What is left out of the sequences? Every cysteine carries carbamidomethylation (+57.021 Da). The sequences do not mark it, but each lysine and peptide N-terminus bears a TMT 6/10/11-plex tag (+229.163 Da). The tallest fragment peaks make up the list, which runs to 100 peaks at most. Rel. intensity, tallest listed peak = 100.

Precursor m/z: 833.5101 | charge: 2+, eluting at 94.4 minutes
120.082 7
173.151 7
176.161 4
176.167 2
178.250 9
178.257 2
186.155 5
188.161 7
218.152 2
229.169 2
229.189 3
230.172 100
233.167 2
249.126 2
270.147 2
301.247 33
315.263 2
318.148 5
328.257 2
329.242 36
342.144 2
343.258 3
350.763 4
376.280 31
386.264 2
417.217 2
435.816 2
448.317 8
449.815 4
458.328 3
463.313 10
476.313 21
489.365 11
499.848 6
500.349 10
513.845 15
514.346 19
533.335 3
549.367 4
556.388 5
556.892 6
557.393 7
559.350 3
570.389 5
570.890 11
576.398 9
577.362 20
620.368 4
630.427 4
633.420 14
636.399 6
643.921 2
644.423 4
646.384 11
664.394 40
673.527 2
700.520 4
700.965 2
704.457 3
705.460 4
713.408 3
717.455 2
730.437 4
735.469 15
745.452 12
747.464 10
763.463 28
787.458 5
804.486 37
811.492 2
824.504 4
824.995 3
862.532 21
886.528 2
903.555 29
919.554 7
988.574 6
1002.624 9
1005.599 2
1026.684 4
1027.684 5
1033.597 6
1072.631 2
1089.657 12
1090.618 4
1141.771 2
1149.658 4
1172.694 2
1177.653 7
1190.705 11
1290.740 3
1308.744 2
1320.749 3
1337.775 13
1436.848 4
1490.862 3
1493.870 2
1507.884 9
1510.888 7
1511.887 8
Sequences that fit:
* VFTSVVGNGSLK 0.99
Calculated monoisotopic mass: 1664.9867 Da
Precursor mass error: +11.4 ppm
Matched intensity: 70%
Cleavages seen: 11 of 11
Taxon: Desulfitobacterium hafniense
Observed mass: 1665.006 Da
Fragment matches: [(120.082, "immonium F"), (230.172, "cleaved tag"), (249.126, "FT internal"), (301.247, "a1"), (329.242, "b1"), (376.280, "y1"), (448.317, "a2"), (476.313, "b2"), (489.365, "y2"), (549.367, "a3"), (559.350, "b3-H2O"), (576.398, "y3"), (577.362, "b3"), (633.420, "y4"), (636.399, "a4"), (646.384, "b4-H2O"), (664.394, "b4"), (730.437, "y5-NH3"), (735.469, "a5"), (745.452, "b5-H2O"), (747.464, "y5"), (763.463, "b5"), (787.458, "y6-NH3"), (804.486, "y6"), (824.504, "prec-H2O²⁺"), (824.995, "prec-NH3²⁺"), (862.532, "b6"), (886.528, "y7-NH3"), (903.555, "y7"), (919.554, "b7"), (1002.624, "y8"), (1005.599, "a8"), (1033.597, "b8"), (1072.631, "y9-NH3"), (1089.657, "y9"), (1090.618, "b9"), (1149.658, "a10"), (1172.694, "y10-H2O"), (1177.653, "b10"), (1190.705, "y10"), (1290.740, "b11"), (1320.749, "y11-NH3"), (1337.775, "y11")]

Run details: Material from Desulfitobacterium hafniense DCB-2 was analysed. The sample: strain: DCB-2; material: cells; extract: OFF-Gel peptide fraction; fraction: 12. The proteins were cleaved with trypsin. Fragmentation was carried out by HCD, with Orbitrap Fusion Lumos as the instrument.